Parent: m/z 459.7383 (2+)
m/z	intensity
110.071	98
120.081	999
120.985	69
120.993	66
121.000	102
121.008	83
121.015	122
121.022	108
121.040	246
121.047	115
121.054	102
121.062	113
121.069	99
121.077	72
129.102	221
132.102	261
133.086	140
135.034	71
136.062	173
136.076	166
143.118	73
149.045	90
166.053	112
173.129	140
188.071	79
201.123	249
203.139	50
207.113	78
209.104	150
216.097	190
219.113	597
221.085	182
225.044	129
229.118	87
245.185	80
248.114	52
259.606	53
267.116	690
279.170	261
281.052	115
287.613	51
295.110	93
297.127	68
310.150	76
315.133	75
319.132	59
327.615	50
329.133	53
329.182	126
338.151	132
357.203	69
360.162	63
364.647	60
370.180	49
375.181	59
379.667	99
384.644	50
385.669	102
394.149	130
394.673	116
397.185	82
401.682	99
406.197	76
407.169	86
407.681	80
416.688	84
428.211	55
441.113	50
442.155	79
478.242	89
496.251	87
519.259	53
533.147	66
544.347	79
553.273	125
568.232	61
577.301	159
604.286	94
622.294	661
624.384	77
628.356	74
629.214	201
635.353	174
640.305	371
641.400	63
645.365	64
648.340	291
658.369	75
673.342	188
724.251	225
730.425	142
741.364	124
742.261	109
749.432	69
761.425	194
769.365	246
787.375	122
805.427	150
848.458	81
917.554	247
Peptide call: HATSVGSFL, confident, 99%
Modified residues: none; Chemical formula: C41H63N11O13; Calculated monoisotopic mass: 917.4607 Da; Intensity explained: 26%; From protein: 5-phosphohydroxy-L-lysine phospho-lyase (PHYKPL, Q8IUZ5); Position in protein: 335-343; Species: Homo sapiens; Observed mass: 917.462 Da; Order not fixed by the main ion series: H1-A2
Annotated peaks:
immonium F 120.081
b7-H2O 622.294
b7 640.305
y2 279.170
y1 132.102
b8-H2O 769.365
b2 209.104
b6 553.273
b8 787.375
immonium H 110.071
b5-H2O 478.242
b5 496.251
b4 397.185
b3 310.150

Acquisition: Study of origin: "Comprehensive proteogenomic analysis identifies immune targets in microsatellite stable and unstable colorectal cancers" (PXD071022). Taxon: Homo sapiens. Experimental condition: material: primary tumor tissue (colon); clinical group: gastrointestinal stromal tumor; extract: HLA class I peptides (W6/32 immunoprecipitation). Measurement was carried out with no protease digestion. Recorded on Orbitrap Ascend.